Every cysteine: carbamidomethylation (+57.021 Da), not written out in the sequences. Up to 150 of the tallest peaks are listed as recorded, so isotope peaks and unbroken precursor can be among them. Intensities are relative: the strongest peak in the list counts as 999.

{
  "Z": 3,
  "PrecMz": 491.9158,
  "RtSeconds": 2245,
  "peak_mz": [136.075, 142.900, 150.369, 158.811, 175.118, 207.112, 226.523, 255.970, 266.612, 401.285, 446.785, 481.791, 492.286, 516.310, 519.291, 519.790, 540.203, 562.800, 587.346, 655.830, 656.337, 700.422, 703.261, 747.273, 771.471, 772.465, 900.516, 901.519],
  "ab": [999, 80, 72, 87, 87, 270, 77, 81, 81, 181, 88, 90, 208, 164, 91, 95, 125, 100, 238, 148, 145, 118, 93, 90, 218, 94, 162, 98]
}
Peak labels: 175.12: y1 +R, 401.29: y3 +LL, 516.31: y4 +D, 587.35: y5 +A, 700.42: y6 +I, 771.47: y7 +A, 900.52: y8 +E, 519.29: y9^2 +H, 562.80: y10^2 +S, 655.83: y12^2 +AD, 703.26: b6, 207.11: a2, 136.08: Y immonium, 519.79: y9^2 M+1, 656.34: y12^2 M+1, 901.52: y8 M+1
What it could be:
1. YADSHEAIADLLR	near certain
Calculated mass: 1472.7260 Da
Precursor mass error: -0.3 ppm
Matched intensity: 73%
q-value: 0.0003

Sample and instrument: Proteins were subjected to digestion with trypsin. Which instrument and fragmentation? Orbitrap Exploris 480 and HCD.